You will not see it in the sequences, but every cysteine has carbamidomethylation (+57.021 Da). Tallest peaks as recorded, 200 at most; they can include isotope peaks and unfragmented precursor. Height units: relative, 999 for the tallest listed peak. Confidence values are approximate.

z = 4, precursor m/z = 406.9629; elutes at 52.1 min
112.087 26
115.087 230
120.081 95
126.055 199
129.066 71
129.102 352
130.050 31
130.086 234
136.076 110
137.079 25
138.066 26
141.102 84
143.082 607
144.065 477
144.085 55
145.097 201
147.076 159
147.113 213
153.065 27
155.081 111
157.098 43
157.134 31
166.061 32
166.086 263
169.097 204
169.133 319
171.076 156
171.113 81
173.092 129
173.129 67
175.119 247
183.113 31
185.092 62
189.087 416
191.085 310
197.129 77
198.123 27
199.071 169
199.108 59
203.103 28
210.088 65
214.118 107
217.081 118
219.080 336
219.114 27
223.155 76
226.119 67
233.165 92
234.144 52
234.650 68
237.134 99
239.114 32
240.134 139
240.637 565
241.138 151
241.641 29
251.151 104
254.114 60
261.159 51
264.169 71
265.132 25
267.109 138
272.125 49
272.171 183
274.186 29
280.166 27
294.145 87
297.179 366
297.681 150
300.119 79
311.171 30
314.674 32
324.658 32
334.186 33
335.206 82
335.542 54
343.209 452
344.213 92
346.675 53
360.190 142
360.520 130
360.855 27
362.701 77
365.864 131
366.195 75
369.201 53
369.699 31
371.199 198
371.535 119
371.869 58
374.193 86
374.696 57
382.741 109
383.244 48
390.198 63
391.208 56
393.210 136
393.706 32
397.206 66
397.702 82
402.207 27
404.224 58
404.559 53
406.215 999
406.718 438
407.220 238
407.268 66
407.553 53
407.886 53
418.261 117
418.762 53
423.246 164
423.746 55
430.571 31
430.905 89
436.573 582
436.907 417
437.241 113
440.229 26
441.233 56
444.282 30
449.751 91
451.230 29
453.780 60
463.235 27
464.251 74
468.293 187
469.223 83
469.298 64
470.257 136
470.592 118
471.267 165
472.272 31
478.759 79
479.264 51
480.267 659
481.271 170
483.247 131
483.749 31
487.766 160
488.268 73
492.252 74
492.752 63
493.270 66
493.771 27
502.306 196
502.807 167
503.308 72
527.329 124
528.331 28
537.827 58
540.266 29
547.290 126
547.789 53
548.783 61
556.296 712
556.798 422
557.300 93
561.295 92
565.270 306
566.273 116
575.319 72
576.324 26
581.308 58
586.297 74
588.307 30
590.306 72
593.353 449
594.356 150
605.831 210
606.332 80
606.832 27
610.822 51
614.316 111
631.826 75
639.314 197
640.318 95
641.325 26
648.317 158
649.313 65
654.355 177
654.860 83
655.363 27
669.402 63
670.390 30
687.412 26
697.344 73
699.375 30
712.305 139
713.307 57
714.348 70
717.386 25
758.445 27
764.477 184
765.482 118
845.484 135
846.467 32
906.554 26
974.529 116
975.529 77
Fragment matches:
147.113 y1
234.144 y2
444.282 y4
687.412 y6
758.445 y7
845.484 y8
423.246 y8++
974.529 y9
487.766 y9++
556.296 y10++
371.199 y10+++
605.831 y11++
404.224 y11+++
654.355 y12++
436.573 y12+++
470.257 y13+++
217.081 b2
129.102 y1-H2O
130.086 y1-NH3
669.402 y6-H2O
670.390 y6-NH3
335.206 y6-H2O++
478.759 y9-H2O++
547.290 y10-H2O++
199.071 b2-H2O
300.119 b3-H2O
189.087 a2
334.186 int PVH
402.207 int SASR
112.087 Imm-R-NH3
371.535 y10+++ isotope
371.869 y10+++ 2nd isotope
404.559 y11+++ isotope
423.746 y8++ isotope
436.907 y12+++ isotope
437.241 y12+++ 2nd isotope
470.592 y13+++ isotope
479.264 y9-H2O++ isotope
488.268 y9++ isotope
547.789 y10-H2O++ isotope
556.798 y10++ isotope
557.300 y10++ 2nd isotope
606.332 y11++ isotope
606.832 y11++ 2nd isotope
654.860 y12++ isotope
655.363 y12++ 2nd isotope
975.529 y9 isotope
Likeliest peptide: DTTPVHESASRPLSK (99%)
Bonds covered: 11 of 14 | Residues whose order the peaks leave open: D1-T2, S10-R11, P12-L13

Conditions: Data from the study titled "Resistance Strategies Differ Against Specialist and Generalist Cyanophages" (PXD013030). Sample details: organism: Synechococcus; treatment: uninfected. Proteins were cut into peptides with trypsin. How were the spectra acquired? On Q Exactive, using HCD.